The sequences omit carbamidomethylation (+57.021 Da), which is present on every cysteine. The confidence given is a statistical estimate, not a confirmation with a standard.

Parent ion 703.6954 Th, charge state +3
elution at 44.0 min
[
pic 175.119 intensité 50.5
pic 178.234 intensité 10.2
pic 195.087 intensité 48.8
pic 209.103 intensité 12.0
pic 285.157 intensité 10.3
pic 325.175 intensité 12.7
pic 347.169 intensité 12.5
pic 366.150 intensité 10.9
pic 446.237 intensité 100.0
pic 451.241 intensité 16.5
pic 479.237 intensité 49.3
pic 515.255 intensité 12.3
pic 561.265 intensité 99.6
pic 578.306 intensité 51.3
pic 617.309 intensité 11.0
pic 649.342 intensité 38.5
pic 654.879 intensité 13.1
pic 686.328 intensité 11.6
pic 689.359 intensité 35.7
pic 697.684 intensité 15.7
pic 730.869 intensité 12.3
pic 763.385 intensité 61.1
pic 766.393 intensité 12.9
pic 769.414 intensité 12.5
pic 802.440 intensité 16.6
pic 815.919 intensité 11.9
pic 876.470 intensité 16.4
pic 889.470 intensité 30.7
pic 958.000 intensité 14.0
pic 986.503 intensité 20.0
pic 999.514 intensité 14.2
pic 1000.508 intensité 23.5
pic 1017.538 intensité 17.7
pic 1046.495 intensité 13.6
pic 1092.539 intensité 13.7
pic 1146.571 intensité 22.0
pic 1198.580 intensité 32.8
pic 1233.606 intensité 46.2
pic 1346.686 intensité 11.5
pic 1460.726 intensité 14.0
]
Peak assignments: 175.119 = y1+ +R, 446.237 = y4+ +GVD, 561.265 = y5+ +D, 689.359 = y6+ +K, 802.440 = y7+ +L, 889.470 = y8+ +S, 1017.538 = y9+ +Q, 1146.571 = y10+ +E, 1233.606 = y11+ +S, 617.309 = y11++, 1346.686 = y12+ +L, 1460.726 = y13+ +N, 730.869 = y13++, 766.393 = y14++ +A, 815.919 = y15++ +V, 958.000 = y19++, 986.503 = y20++ +G, 195.087 = b2+ +HG, 366.150 = b5+ +GGG, 479.237 = b6+ +I, 578.306 = b7+ +V, 649.342 = b8+ +A, 325.175 = b8++, 763.385 = b9+ +N, 876.470 = b10+ +L, 1092.539 = b12+ +SE, 999.514 = y9-H2O+, 1000.508 = y9-NH3+, 451.241 = a6+, 697.684 = p-H2O+++, 285.157 = internal VAN
Best match: HGGGGIVANLSEQSLKDGVDR (0.99)
Mods: none; Monoisotopic mass: 2108.0610 Da; Precursor error: +1.6 ppm; Matched intensity: 87%; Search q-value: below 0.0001; Species: Mus musculus; Precursor neutral mass: 2108.064 Da

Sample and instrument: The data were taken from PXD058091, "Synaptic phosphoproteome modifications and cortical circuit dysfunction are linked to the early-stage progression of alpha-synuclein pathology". In terms of species, the sample is from Mus musculus. Recorded for this sample: strain: C57; material: sensorimotor cortex homogenate; treatment: alpha-synuclein preformed fibrils; time: 3 months post-injection; extract: phosphopeptide enrichment (PolyMAC). The sample was digested using trypsin. Instrument: Orbitrap Fusion Lumos, HCD.